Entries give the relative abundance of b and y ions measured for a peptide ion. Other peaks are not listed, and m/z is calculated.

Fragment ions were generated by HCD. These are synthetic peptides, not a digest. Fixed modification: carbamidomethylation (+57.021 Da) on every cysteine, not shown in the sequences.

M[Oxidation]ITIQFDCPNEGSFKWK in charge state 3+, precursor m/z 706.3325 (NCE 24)
147.113 5 y1
159.091 1 imm(W)
261.127 48 b2
333.192 11 y2
362.174 22 b3
376.708 2 y6²⁺
441.229 1 y7²⁺
461.287 3 y3
475.258 5 b4
498.251 1 y8²⁺
546.777 22 y9²⁺
603.317 9 b5
608.355 2 y4
626.793 25 y10²⁺
684.306 12 y11²⁺
695.388 1 y5
750.385 3 b6
752.409 12 y6
757.840 30 y12²⁺
821.870 38 y13²⁺
865.412 5 b7
878.412 29 y14²⁺
881.452 5 y7
928.935 100 y15²⁺
985.477 6 y16²⁺
995.495 2 y8
1025.443 3 b8
1092.547 13 y9
1236.539 1 b10
1252.578 5 y10
1367.605 3 y11
1514.673 3 y12

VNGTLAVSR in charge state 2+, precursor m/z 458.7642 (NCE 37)
175.119 81 y1
214.119 23 b2
262.151 27 y2
271.140 7 b3
361.219 27 y3
432.257 93 y4
545.341 81 y5
646.388 25 y6
703.410 100 y7
817.453 60 y8

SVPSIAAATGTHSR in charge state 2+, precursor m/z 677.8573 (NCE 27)
175.119 1 y1
187.108 3 b2
262.151 1 y2
284.160 1 b3
371.193 1 b4
399.210 1 y3
436.223 1 y9²⁺
484.277 1 b5
492.765 2 y10²⁺
500.258 1 y4
536.281 1 y11²⁺
555.314 1 b6
557.279 4 y5
584.807 100 y12²⁺
626.351 1 b7
634.341 1 y13²⁺
658.327 6 y6
729.364 7 y7
798.436 1 b9
800.401 9 y8
871.438 12 y9
984.522 2 y10
1071.554 2 y11
1168.607 6 y12
1180.596 1 b13

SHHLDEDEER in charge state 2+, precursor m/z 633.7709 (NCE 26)
175.119 14 y1
225.098 71 b2
304.162 18 y2
362.157 21 b3
433.204 14 y3
475.241 4 b4
521.725 100 y8²⁺
590.255 25 y9²⁺
590.268 25 b5
677.274 11 y5
792.301 27 y6
905.385 46 y7
963.380 5 b8
1042.444 90 y8

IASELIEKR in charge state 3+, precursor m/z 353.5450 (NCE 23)
152.111 1 y2²⁺
175.119 2 y1
185.128 6 b2
216.632 1 y3²⁺
272.160 1 b3
273.174 1 y4²⁺
303.214 6 y2
329.716 7 y5²⁺
394.237 6 y6²⁺
401.203 3 b4
432.257 10 y3
437.753 58 y7²⁺
473.272 100 y8²⁺
514.287 1 b5
545.341 13 y4
658.425 10 y5
787.467 3 y6
874.499 1 y7

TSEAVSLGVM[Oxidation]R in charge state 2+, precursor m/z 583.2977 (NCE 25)
175.119 3 y1
189.087 20 b2
318.130 14 b3
322.154 5 y2
339.684 1 y6²⁺
389.167 36 b4
389.218 1 y7²⁺
421.223 5 y3
424.737 1 y8²⁺
478.244 48 y4
488.235 21 b5
489.258 5 y9²⁺
532.774 2 y10²⁺
575.267 4 b6
591.328 21 y5
678.360 100 y6
688.351 3 b7
745.373 1 b8
777.429 36 y7
844.441 1 b9
848.466 27 y8
977.508 14 y9
991.477 1 b10
1064.541 1 y10

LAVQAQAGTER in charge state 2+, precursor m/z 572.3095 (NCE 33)
175.119 16 y1
185.128 63 b2
284.197 12 b3
304.162 3 y2
405.209 4 y3
412.255 7 b4
430.715 11 y8²⁺
462.231 27 y4
480.249 13 y9²⁺
483.293 5 b5
533.268 38 y5
661.326 48 y6
732.363 100 y7
860.422 66 y8
959.490 24 y9
1030.528 10 y10

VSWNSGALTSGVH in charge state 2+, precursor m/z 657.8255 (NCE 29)
156.077 82 y1
187.108 20 b2
255.145 7 y2
312.167 18 y3
373.187 3 b3
399.199 34 y4
471.736 3 y10²⁺
487.230 10 b4
500.246 48 y5
564.775 27 y11²⁺
574.262 6 b5
608.291 8 y12²⁺
613.330 42 y6
684.367 23 y7
702.321 2 b7
741.389 75 y8
815.405 2 b8
828.421 93 y9
942.464 100 y10
1060.506 2 b11
1128.543 19 y11
1159.574 3 b12
1215.575 12 y12

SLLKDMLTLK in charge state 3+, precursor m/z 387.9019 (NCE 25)
147.113 26 y1
181.126 2 y3²⁺
201.123 28 b2
237.668 1 y4²⁺
260.197 13 y2
279.168 1 b5²⁺
314.207 2 b3
344.689 1 b6²⁺
361.245 41 y3
424.749 38 y7²⁺
442.302 1 b4
451.754 1 b8²⁺
474.329 17 y4
481.291 100 y8²⁺
537.833 14 y9²⁺
557.329 12 b5
605.369 11 y5
688.370 20 b6
720.396 76 y6
801.454 2 b7
848.491 18 y7
902.502 1 b8
961.575 1 y8

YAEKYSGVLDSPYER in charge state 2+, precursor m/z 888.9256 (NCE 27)
175.119 19 y1
235.108 20 b2
364.150 14 b3
492.245 15 b4
564.278 14 y4
651.310 65 y5
655.309 32 b5
707.354 44 y12²⁺
742.341 11 b6
766.337 19 y6
771.875 19 y13²⁺
799.362 6 b7
807.394 13 y14²⁺
879.421 51 y7
898.430 13 b8
978.489 9 y8
1011.515 9 b9
1035.510 41 y9
1122.543 100 y10
1126.542 19 b10
1285.606 88 y11
1413.701 6 y12
1602.732 5 b14

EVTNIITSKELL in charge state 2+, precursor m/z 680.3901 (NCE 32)
132.102 31 y1
229.118 59 b2
245.186 26 y2
330.166 15 b3
444.209 37 b4
502.324 22 y4
557.293 43 b5
558.301 10 b10²⁺
589.356 38 y5
670.377 7 b6
690.403 87 y6
803.487 100 y7
916.571 22 y8
1030.614 17 y9
1115.594 50 b10
1131.662 28 y10
1228.678 7 b11

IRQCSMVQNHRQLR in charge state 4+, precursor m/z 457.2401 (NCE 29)
175.119 13 y1
270.192 2 b2
323.160 3 b5²⁺
355.214 4 y5²⁺
398.251 7 b3
412.236 9 y6²⁺
476.265 61 y7²⁺
513.586 2 b12³⁺
525.799 100 y8²⁺
558.282 4 b4
571.623 32 y13³⁺
591.320 48 y9²⁺
634.836 20 y10²⁺
645.314 18 b5
776.354 11 b6